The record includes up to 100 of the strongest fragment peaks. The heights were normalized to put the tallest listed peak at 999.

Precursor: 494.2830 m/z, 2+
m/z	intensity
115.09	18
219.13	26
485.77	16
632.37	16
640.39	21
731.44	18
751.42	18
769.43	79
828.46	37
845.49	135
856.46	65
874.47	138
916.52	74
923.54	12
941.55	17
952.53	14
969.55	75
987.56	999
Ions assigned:
mz,ion
219.13,y2
632.37,y5
731.44,y6
845.49,y7
916.52,y8
640.39,b6
769.43,b7
856.46,b8
828.46,y7-NH3
751.42,b7-H2O
115.09,a2
485.77,p-NH3(2+)
987.56,p
Peptide matches:
1. AANVRKESL [99%]
Share of listed intensity explained: 86%
Cleavages seen: 7 of 8
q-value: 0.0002
Protein: Calcineurin-binding protein cabin-1 (CABIN1, Q9Y6J0)
Location: 2182-2190
Measured neutral mass: 986.551 Da
Order not shown by the fragments: R5-K6

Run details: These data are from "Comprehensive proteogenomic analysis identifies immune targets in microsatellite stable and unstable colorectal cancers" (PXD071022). Sample: Homo sapiens. Sample conditions: material: primary tumor tissue (colon); clinical group: colorectal signet ring cell carcinoma; extract: HLA class I peptides (W6/32 immunoprecipitation). Undigested sample; no protease applied. Mass spectrometer: Orbitrap Ascend.